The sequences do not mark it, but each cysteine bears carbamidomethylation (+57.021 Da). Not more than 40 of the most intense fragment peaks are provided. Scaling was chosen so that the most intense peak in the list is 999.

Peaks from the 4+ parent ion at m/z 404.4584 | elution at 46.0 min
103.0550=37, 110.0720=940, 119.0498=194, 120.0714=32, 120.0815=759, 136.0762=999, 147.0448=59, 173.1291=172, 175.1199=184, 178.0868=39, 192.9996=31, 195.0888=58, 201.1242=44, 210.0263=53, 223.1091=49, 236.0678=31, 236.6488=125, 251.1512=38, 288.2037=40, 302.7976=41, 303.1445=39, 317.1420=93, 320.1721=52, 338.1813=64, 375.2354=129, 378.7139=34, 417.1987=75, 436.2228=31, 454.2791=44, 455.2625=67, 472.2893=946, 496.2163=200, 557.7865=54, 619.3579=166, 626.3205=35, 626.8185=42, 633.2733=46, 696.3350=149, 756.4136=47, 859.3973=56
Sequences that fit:
* YSLHGSVDHFPSLR	near certain
Modifications: none; Theoretical neutral mass: 1613.7950 Da; Mass error: +5.8 ppm; Share of listed intensity explained: 82%; Bonds covered: 9 of 13; Taxon: Rattus norvegicus; Measured neutral mass: 1613.804 Da
Ion assignments: {"175.1199": "y1", "288.2037": "y2", "375.2354": "y3", "472.2893": "y4", "236.6488": "y4++", "619.3579": "y5", "756.4136": "y6", "378.7139": "y6++", "436.2228": "y7++", "557.7865": "y10++", "626.3205": "y11++", "859.3973": "b8", "454.2791": "y4-H2O", "455.2625": "y4-NH3", "223.1091": "a2", "173.1291": "internal SL-CO", "195.0888": "internal HG", "201.1242": "internal SL", "251.1512": "internal LH", "320.1721": "internal SLH-H2O", "338.1813": "internal SLH", "110.0720": "Imm-H", "120.0815": "Imm-F", "136.0762": "Imm-Y", "626.8185": "y11++ 13C"}

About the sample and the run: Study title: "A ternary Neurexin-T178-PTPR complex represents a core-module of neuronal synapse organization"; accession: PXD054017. The study covers Mus musculus and Rattus norvegicus. Digestion of the proteins employed trypsin. Dissociation method: HCD.